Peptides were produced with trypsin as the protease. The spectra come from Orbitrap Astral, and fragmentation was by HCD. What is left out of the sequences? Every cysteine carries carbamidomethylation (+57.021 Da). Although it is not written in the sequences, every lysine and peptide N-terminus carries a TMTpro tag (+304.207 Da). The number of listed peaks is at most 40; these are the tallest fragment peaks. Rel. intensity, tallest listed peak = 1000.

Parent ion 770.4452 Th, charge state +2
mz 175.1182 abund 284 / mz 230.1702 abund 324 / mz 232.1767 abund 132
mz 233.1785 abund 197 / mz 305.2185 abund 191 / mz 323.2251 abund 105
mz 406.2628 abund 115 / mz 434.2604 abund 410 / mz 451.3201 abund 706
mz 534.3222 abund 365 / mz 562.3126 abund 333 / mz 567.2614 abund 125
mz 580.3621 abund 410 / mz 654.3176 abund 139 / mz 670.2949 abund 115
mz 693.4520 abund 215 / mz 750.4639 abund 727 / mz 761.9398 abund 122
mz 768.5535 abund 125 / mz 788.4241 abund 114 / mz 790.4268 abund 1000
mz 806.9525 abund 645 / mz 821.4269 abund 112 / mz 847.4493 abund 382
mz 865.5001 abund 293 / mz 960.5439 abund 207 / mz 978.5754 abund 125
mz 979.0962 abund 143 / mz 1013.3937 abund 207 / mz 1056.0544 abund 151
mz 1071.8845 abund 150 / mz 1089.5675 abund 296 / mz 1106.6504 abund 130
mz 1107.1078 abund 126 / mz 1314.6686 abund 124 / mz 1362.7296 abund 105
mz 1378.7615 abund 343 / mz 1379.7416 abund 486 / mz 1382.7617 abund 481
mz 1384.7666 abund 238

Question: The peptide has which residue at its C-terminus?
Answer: That is lysine (K).

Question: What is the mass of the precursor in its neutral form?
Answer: 1538.876 Da, where the mass equals 2 times (m/z − 1.00728).

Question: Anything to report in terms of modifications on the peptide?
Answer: None.

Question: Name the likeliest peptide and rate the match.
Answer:
* EQLDGLEK: very high

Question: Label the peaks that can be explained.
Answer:
451.3201 → y1
580.3621 → y2
693.4520 → y3
750.4639 → y4
865.5001 → y5
978.5754 → y6
1106.6504 → y7
434.2604 → b1
562.3126 → b2
790.4268 → b4
847.4493 → b5
960.5439 → b6
1089.5675 → b7
406.2628 → a1
534.3222 → a2
761.9398 → precursor-NH3 2+

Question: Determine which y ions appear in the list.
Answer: y1, y2, y3, y4, y5, y6 and y7.

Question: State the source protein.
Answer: Mitochondrial potassium channel (CCDC51, Q96ER9), residues 322 to 329.

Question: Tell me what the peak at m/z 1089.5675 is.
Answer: m/z 1089.5675 corresponds to b7, i.e. the first 7 residues (EQLDGLE), charge 1+.